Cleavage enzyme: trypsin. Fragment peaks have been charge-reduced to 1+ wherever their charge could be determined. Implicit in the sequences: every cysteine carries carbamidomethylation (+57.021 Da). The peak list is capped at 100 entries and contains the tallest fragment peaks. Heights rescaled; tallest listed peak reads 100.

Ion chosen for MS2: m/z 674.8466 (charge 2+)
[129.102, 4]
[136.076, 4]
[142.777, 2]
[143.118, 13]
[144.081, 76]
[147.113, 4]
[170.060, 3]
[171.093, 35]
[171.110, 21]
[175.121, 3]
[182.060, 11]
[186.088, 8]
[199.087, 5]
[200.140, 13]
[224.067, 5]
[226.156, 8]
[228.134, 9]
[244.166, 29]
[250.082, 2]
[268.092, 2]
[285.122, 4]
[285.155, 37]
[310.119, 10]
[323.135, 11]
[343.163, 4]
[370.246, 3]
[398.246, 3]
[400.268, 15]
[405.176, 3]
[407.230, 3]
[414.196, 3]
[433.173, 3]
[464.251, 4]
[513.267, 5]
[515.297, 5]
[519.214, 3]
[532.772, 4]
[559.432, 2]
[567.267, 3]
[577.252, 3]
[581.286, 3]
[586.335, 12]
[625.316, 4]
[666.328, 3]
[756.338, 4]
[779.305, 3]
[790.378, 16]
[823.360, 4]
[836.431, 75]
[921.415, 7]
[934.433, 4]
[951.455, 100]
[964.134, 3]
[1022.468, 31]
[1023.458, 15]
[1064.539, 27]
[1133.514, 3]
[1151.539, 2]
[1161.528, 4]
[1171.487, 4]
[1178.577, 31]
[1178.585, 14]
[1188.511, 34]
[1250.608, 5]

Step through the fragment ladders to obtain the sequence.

The precursor's neutral mass is 1347.679 Da, given m/z 674.8466 and charge 2+.

Here is the y series, read from the C-terminus and starting from water plus a proton (19.018):
y1 147.113: +128.095 = K
y2 244.166: +97.053 = P
y3 400.268: +156.102 = R
y4 515.297: +115.029 = D
y5 586.335: +71.038 = A
y7 836.431: +250.096 = a gap that may be S + Y (this step gives no order)
y8 951.455: +115.024 = D
y9 1064.539: +113.084 = L/I
y10 1178.577: +114.038 = N
Taking the last y ion from MH+ leaves 170.11 = a gap that may be A + V, or G + L/I (this step gives no order)

b ladder, read from the N-terminal end, beginning with a proton (1.007):
b2 171.110: +170.103 = a gap that may be A + V, or G + L/I (this step gives no order)
b3 285.155: +114.045 = N
b4 398.246: +113.091 = L/I
b5 513.267: +115.021 = D

Together the steps give {170.103}NLD{250.096}ADRPK, with each open stretch written as its mass. Leu and Ile weigh the same, so both are written L.

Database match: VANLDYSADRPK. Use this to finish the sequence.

The gap of 170.103 is VA, calculated 170.106.
The gap of 250.096 is YS, calculated 250.095.
The whole peptide comes to 1347.678 Da, against 1347.679 measured.

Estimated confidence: 99%
Identified fragments: y8 = 951.455, y7 = 836.431, b3 = 285.155, y10 = 1178.577, y2 = 244.166, y9 = 1064.539, b2 = 171.110, y3 = 400.268, NL-CO internal = 200.140, a2 = 143.118, y5 = 586.335, NL internal = 228.134, AN internal = 186.088, y2-H2O = 226.156, b5 = 513.267, y4 = 515.297, y8-NH3 = 934.433, y1-H2O = 129.102, y9^2 = 532.772, imm(Y) = 136.076, y11^2 = 625.316, NLD internal = 343.163, y1 = 147.113, prec-NH3^2 = 666.328, ANLD internal = 414.196, a4 = 370.246, b4 = 398.246, y10-NH3^2 = 581.286